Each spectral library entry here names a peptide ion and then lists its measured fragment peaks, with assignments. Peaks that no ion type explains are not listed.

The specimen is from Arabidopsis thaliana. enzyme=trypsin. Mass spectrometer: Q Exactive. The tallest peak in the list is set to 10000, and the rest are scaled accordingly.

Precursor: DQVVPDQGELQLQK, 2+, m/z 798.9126
129.102; 570 "y1-H2O+"
147.112; 315 "y1+"
213.086; 301 "internal-PD"
216.098; 280 "a2+"
226.082; 465 "b2-H2O+"
227.066; 768 "b2-NH3+"
242.150; 303 "internal-LQ"
244.092; 10000 "b2+"
258.144; 135 "y2-NH3+"
341.146; 470 "internal-PDQ"
343.161; 3821 "b3+"
388.258; 193 "y3+"
499.289; 181 "y4-NH3+"
516.313; 407 "y4+"
527.210; 748 "internal-PDQGE"
578.309; 118 "y10++"
629.394; 354 "y5+"
640.297; 513 "internal-PDQGEL"
815.465; 388 "y7+"
926.498; 224 "y8-NH3+"
943.516; 350 "y8+"
1058.557; 290 "y9+"
1155.601; 2601 "y10+"
1254.659; 191 "y11+"
Probability: 99%

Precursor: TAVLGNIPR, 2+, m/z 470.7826
70.066; 2432 "immonium P"
72.082; 8786 "immonium V"
74.061; 1639 "a1+"
86.097; 10000 "immonium L/I"
87.056; 643 "immonium N"
112.087; 129 "immonium R-NH3"
143.118; 572 "internal-AV-CO"
145.097; 6778 "a2+"
155.081; 264 "b2-H2O+"
158.093; 263 "y1-NH3+"
171.112; 296 "internal-AV"
173.092; 8818 "b2+"
175.119; 1667 "y1+"
185.165; 1722 "internal-VL-CO"
200.139; 1722 "internal-NI-CO"
213.160; 530 "internal-VL"
228.135; 317 "internal-NI"
255.145; 2858 "y2-NH3+"
272.170; 2077 "y2+"
285.154; 827 "internal-LGN"
556.320; 5805 "b6+"
669.403; 4832 "b7+"
768.471; 1906 "y7+"
Probability: 99%